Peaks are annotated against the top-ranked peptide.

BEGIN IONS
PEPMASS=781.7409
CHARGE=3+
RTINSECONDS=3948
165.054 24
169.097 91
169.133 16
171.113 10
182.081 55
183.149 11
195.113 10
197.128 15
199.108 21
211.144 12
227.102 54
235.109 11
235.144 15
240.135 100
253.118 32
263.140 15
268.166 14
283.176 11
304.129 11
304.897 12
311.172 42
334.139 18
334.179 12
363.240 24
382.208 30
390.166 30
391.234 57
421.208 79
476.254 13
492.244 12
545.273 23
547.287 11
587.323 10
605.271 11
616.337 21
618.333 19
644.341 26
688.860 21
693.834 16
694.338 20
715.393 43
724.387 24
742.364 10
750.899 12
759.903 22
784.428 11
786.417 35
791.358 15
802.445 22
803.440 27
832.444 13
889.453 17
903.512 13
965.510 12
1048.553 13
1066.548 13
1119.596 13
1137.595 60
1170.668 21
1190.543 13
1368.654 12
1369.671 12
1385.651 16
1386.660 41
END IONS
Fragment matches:
182.08 y1
195.11 b3++
235.11 y2-H2O
240.14 int. APA
253.12 y2
311.17 int. APAA
334.18 int. AYV
382.21 int. PAAAA
421.21 y4
492.24 y5
545.27 int. PAAAAY
587.32 int. PYGVAV
644.34 b13-H2O++
688.86 b14++
724.39 b15++
750.90 b16-H2O++
759.90 b16++
784.43 b8-H2O
802.45 b8
965.51 b9
1048.55 b10-H2O
1066.55 b10
1137.60 b11
Suggested sequence: KPYGVAVSYTAPAAAAYVAAPAAY
ID confidence: 0.99
Modifications: none | Calculated mass: 2342.1947 Da | Precursor error: +2.6 ppm | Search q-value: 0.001 | Protein match: Uncharacterized protein (HERILL_LOCUS5702, A0A7R8UKU2) | Organism: Hermetia illucens | Measured neutral mass: 2342.201 Da

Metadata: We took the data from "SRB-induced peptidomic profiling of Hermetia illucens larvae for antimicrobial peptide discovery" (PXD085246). Species of origin: Hermetia illucens. Sample conditions: material: whole larvae; time: fifth-instar larvae, 24 h after challenge; treatment: untreated control; extract: 8 M urea lysate, ultrafiltration filtrate (peptides). The peptides were analyzed without enzymatic digestion. Acquired on Q Exactive HF-X with HCD.